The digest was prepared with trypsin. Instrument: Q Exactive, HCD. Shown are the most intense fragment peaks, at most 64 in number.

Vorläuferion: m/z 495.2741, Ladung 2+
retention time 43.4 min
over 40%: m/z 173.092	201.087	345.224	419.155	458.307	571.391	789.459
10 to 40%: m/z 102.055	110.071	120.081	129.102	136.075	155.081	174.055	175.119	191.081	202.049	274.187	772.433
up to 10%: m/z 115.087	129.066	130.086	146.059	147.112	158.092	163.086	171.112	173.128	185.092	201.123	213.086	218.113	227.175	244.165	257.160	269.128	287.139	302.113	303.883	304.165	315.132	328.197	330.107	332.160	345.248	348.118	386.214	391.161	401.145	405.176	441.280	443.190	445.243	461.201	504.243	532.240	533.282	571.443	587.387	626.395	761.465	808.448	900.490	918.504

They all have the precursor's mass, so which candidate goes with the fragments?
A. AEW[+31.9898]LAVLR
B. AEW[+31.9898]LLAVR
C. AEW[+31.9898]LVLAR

AEW[+31.9898]LLAVR, labeled B. Ion matches (b and y): 8 for A, 10 for B and 8 for C.

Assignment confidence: 90%
Ions assigned: Imm-E = 102.06; y1-NH3 = 158.09; internal AV = 171.11; a2 = 173.09; y1 = 175.12; b2 = 201.09; internal LL = 227.18; y2-NH3 = 257.16; y2 = 274.19; internal W[+31.9898]L-CO = 304.17; y3-NH3 = 328.20; internal EW[+31.9898]-H2O = 330.11; internal W[+31.9898]L = 332.16; y3 = 345.22; internal EW[+31.9898] = 348.12; a3 = 391.16; b3-H2O = 401.15; b3 = 419.16; y4-NH3 = 441.28; internal EW[+31.9898]L-H2O = 443.19; internal W[+31.9898]LL = 445.24; y4 = 458.31; internal EW[+31.9898]L = 461.20; a4 = 504.24; b4 = 532.24; y5 = 571.39; y6-NH3 = 772.43; y6 = 789.46; y7-H2O = 900.49; y7 = 918.50